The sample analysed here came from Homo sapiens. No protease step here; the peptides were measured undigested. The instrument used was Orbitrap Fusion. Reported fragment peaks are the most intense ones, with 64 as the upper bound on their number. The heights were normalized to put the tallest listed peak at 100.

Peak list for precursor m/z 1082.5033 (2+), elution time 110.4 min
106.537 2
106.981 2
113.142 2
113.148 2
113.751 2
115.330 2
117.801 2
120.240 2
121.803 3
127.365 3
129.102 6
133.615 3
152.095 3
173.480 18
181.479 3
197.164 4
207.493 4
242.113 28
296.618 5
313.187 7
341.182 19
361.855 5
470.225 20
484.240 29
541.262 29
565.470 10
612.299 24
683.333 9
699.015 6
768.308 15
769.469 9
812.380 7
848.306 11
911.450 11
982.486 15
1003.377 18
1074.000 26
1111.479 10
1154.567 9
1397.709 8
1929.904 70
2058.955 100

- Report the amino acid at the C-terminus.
  Serine, S.

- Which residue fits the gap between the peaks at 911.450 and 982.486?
  Gap of 71.036 observed, consistent with residue mass 71.037 for alanine (A).

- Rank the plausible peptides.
  1. (ac)-AAGVEAAAEVAATEIKM(ox)EEES (confidence 0.99)

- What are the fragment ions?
  768.31,y6
1111.48,y9
242.11,b3
341.18,b4
470.23,b5
541.26,b6
612.30,b7
683.33,b8
812.38,b9
911.45,b10
982.49,b11
1154.57,b13
1929.90,b19
2058.96,b20
313.19,a4

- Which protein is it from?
  Heterogeneous nuclear ribonucleoprotein M (HNRNPM, P52272), residues 2 to 22.

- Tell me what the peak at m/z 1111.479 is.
  m/z: 1111.479 | Ion: y9 | Description: the last 9 residues (TEIKMEEES), charge 1+